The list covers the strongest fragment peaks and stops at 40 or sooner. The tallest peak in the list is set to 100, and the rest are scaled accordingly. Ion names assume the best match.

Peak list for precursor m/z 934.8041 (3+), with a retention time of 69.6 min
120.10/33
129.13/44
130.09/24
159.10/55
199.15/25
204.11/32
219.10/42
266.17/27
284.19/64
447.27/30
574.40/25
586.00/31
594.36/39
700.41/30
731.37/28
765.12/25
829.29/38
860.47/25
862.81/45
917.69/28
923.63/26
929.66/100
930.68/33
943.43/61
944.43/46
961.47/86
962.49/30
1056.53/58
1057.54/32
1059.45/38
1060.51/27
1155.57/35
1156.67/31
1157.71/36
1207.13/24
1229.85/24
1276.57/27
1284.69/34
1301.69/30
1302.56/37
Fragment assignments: 961.47 y17²⁺; 284.19 y2; 943.43 y8; 1056.53 y9; 944.43 y8 13C; 129.13 y1-H2O; 829.29 y7; 1155.57 y10; 1284.69 y11; 120.10 immonium F; 1057.54 y9 13C; 1156.67 y10 13C; 700.41 y6; 1301.69 y23²⁺; 266.17 y2-H2O; 765.12 y13-H2O²⁺
Likeliest peptide: ISQACELHVAGFDFEVLNEGFLVHK
Posterior probability: 90%
Modifications: none
Molecular formula: C128H192N32O37S
Matched intensity: 45%
From protein: Beta-1,4-glucuronyltransferase 1 (B4GAT1, O43505)
Location: 350-374
Organism: Homo sapiens
Neutral mass: 2801.390 Da

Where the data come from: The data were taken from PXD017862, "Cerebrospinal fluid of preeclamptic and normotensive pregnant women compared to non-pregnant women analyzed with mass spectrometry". Sample from Homo sapiens. Recorded for this sample: material: cerebrospinal fluid; clinical group: non-pregnant. The peptides come from proteins digested with trypsin. Run on Orbitrap Fusion Lumos, fragmented with HCD. Fragments were measured at unit resolution, so match them within 0.5 m/z.